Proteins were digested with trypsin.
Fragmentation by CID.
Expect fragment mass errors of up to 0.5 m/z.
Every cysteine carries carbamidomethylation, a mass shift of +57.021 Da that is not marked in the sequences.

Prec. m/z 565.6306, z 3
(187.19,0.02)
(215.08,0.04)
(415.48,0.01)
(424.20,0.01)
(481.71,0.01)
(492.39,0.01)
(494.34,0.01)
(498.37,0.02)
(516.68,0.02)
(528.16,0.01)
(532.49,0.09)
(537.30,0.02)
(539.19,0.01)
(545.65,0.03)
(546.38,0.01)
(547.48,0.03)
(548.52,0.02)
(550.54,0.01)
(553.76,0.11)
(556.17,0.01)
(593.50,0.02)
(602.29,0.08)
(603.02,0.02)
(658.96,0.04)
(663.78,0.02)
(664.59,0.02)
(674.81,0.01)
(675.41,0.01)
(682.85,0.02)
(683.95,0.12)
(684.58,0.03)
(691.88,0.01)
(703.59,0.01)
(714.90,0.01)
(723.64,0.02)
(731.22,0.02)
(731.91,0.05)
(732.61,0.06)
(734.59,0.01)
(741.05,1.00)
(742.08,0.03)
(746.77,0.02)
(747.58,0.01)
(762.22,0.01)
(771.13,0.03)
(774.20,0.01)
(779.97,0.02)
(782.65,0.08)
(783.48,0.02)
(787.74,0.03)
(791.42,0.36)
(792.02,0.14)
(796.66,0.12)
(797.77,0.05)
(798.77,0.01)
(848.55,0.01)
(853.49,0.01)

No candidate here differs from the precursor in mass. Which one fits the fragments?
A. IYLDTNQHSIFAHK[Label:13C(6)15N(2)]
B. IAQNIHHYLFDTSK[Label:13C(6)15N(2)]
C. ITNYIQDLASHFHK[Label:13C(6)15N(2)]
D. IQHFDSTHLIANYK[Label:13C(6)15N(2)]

C, sequence ITNYIQDLASHFHK[Label:13C(6)15N(2)]. Compare the matched b and y ions: 6 for A, 4 for B, 13 for C and 5 for D.

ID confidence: 0.99
Annotated peaks: 215.08 [b2]; 545.65 [y9++]; 602.29 [y10++]; 683.95 [y11++]; 731.91 [y12-H2O++]; 741.05 [y12++]; 771.13 [b13++]; 782.65 [y13-H2O++]; 791.42 [y13++]